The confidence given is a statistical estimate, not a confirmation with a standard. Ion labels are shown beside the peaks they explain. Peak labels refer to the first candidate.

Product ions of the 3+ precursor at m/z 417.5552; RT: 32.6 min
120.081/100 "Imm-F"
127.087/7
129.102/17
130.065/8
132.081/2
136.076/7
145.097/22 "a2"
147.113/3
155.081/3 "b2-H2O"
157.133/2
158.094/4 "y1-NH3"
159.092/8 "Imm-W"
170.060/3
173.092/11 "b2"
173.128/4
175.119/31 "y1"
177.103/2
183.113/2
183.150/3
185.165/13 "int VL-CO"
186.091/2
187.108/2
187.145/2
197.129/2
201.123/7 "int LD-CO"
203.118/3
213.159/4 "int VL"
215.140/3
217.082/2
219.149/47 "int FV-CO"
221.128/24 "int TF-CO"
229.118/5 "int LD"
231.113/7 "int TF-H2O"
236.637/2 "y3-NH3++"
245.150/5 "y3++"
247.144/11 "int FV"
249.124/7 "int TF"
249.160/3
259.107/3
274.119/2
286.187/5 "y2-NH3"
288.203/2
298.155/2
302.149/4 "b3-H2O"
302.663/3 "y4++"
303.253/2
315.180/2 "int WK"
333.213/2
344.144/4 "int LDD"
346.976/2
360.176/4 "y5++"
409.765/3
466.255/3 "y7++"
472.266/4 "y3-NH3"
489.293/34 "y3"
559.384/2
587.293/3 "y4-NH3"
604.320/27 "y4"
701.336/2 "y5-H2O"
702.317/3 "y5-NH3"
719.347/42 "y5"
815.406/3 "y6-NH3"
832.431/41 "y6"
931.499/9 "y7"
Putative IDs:
  ATFVLDDWKR, 0.99
Chemical formula: C58H87N15O16
Monoisotopic mass: 1249.6455 Da
Mass error: -1.4 ppm
Intensity explained: 84%
Cleavages seen: 7 of 9
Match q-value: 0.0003
Measured neutral mass: 1249.644 Da
Stretches of unproven order: A1-T2, W8-K9

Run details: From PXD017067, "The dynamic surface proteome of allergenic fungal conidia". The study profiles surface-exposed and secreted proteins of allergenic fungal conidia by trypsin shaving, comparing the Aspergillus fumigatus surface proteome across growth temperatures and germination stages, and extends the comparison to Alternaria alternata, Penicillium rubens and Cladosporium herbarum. Experimental condition: organism: Alternaria alternata; material: resting conidia. The peptides result from digestion with trypsin. Instrument | Q Exactive.